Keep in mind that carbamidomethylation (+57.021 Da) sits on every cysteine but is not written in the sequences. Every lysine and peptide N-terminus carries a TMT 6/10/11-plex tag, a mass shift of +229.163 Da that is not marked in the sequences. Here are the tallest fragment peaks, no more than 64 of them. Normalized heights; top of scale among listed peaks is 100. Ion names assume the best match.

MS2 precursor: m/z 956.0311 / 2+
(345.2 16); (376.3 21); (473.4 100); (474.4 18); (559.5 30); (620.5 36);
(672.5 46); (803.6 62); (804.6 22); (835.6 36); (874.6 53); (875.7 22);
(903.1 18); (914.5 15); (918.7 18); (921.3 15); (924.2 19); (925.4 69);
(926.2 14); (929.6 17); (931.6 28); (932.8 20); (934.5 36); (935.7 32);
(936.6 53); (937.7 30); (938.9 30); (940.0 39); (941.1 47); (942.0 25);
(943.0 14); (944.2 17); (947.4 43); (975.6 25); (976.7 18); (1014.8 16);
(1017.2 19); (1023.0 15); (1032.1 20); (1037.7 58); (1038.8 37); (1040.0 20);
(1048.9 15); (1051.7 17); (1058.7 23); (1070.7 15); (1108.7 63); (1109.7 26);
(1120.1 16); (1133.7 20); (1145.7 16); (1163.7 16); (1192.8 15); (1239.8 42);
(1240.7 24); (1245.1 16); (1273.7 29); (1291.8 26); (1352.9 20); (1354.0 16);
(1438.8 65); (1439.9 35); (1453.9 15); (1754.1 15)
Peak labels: y1 +K (376.3) | y2 +P (473.4) | y3 +F (620.5) | y5 +SQ (835.6) | y6 +T (936.6) | y7 +T (1037.7) | y8 +A (1108.7) | y9 +M (1239.8) | y10 +L (1352.9) | y11 +T (1453.9) | b1 +N[Deamidated] (345.2) | b3 +LT (559.5) | b4 +L (672.5) | b5 +M (803.6) | b6 +A (874.6) | b7 +T (975.6) | b9 +TS (1163.7) | b10 +Q (1291.8) | b11 +F (1438.8) | y6-H2O (918.7) | b8-H2O (1058.7) | b9-H2O (1145.7) | b10-H2O (1273.7) | parent-H2O(2+) (947.4) | y2 isotope (474.4) | b5 isotope (804.6) | b6 isotope (875.7) | y6 isotope (937.7) | b7 isotope (976.7) | y7 isotope (1038.8) | y8 isotope (1109.7) | y9 isotope (1240.7) | y10 isotope (1354.0) | b11 isotope (1439.9)
Proposed peptide: N[Deamidated]LTLMATTSQFPK, secure, 99%
Calculated mass: 1910.0589 Da
Error: -5.9 ppm
Share of listed intensity explained: 63%
Bonds covered: 12 of 12
Species: Mus musculus

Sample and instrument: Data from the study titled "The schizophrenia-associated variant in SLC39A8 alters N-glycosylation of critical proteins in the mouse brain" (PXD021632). Sample species: Mus musculus. Sample details: material: cerebral cortex; time: adult; extract: N-glycopeptides (HILIC and multi-lectin enrichment, PNGase F deglycosylated); fraction: 14. Protease: trypsin. Spectra from Orbitrap Fusion Lumos, fragmentation method CID. Fragment tolerance: 0.5 m/z.